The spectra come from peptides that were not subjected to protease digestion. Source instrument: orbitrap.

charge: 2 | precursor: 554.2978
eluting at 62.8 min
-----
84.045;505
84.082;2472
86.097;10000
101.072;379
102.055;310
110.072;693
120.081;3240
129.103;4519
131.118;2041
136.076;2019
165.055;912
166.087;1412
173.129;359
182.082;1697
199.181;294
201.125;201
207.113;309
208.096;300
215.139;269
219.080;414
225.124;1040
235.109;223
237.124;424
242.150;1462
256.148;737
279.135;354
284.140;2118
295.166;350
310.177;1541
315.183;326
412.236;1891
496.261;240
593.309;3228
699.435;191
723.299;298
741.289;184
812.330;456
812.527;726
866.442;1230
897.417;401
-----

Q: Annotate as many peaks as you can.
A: y1 = 182.082, y2 = 310.177, y3 = 496.261, y4 = 593.309, y7 = 866.442, b2 = 242.150, b2-17 = 225.124, internal-PW-28 = 256.148, internal-PW = 284.140, internal-WK = 315.183, internal-PWK = 412.236, imm Q-17 = 84.045, imm K-17 = 84.082, imm L/I = 86.097, imm Q = 101.072, imm Y = 136.076

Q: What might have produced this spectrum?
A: LQSSVPWKY, 0.99

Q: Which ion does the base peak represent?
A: m/z 86.097 is imm L/I: the immonium ion of leucine or isoleucine.

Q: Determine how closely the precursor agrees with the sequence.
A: The mass error is +4.5 ppm, as the calculated m/z is 554.2953.

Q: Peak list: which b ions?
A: b2.